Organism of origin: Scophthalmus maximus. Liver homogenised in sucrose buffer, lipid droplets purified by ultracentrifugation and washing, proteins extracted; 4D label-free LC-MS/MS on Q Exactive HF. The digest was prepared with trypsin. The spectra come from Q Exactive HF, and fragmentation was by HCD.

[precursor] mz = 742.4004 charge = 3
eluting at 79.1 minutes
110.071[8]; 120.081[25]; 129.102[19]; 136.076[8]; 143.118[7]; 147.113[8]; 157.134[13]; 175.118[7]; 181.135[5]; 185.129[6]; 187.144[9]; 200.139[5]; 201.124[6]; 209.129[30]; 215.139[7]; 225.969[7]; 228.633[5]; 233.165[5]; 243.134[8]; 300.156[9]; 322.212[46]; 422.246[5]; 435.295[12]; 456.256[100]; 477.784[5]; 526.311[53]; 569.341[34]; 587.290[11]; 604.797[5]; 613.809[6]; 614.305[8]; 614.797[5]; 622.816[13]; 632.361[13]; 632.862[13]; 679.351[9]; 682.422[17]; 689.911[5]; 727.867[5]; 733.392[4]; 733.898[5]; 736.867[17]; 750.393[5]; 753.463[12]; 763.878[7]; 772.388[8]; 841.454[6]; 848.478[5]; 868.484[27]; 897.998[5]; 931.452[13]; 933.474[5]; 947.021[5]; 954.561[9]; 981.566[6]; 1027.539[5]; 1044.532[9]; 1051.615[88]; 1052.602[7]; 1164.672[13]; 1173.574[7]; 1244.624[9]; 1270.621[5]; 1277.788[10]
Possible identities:
- KDGNGSGTTLLEALDAILPPSR (prob. 0.90)
Chemical formula: C95H161N27O34
Theoretical neutral mass: 2224.1699 Da
Precursor mass error: +4.2 ppm
Cleavages seen: 10 of 21
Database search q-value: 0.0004
Stretches of unproven order: K1-L10, P19-S21
Peaks accounted for: 456.256 = y4, 569.341 = y5, 868.484 = y8, 682.422 = y6, 736.867 = b15++, 622.816 = b13++, 931.452 = b10, 753.463 = y7, 587.290 = b12++, 300.156 = int(ALD), 679.351 = b14++, 1244.624 = b13, 1044.532 = b11, 772.388 = b16++, 614.305 = b13-NH3++, 175.118 = y1, 1173.574 = b12, 763.878 = b16-NH3++, 1052.602 = y10, 981.566 = y9, 613.809 = b13-H2O++, 228.633 = y4++, 727.867 = b15-H2O++